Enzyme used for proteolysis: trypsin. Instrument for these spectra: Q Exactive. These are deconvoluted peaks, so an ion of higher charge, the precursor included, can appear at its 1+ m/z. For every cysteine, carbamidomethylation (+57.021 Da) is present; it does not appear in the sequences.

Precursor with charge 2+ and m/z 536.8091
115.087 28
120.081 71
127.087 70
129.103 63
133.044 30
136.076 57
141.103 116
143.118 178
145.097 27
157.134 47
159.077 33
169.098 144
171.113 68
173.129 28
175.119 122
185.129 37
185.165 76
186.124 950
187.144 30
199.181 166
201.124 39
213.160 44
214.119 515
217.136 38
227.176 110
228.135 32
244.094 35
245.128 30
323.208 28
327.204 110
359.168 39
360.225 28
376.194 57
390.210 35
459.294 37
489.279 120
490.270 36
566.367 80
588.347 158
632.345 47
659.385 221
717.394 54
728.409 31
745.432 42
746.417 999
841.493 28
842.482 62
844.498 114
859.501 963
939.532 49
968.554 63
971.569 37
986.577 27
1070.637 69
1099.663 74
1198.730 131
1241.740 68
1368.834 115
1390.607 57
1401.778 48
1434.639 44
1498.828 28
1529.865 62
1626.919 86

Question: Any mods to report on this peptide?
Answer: Nope.

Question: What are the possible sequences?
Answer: NVISAVLNSR (confidence 0.99)

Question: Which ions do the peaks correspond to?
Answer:
m/z 175.119: y1+ +R
m/z 376.194: y3+ +NS
m/z 489.279: y4+ +L
m/z 588.347: y5+ +V
m/z 659.385: y6+ +A
m/z 746.417: y7+ +S
m/z 859.501: y8+ +I
m/z 214.119: b2+ +NV
m/z 327.204: b3+ +I
m/z 245.128: y2-NH3+
m/z 359.168: y3-NH3+
m/z 728.409: y7-H2O+
m/z 841.493: y8-H2O+
m/z 842.482: y8-NH3+
m/z 186.124: a2+
m/z 143.118: internal AV-CO
m/z 159.077: internal SA
m/z 171.113: internal AV
m/z 173.129: internal IS-CO
m/z 185.165: internal VI-CO
m/z 201.124: internal IS
m/z 213.160: internal VI
m/z 228.135: internal LN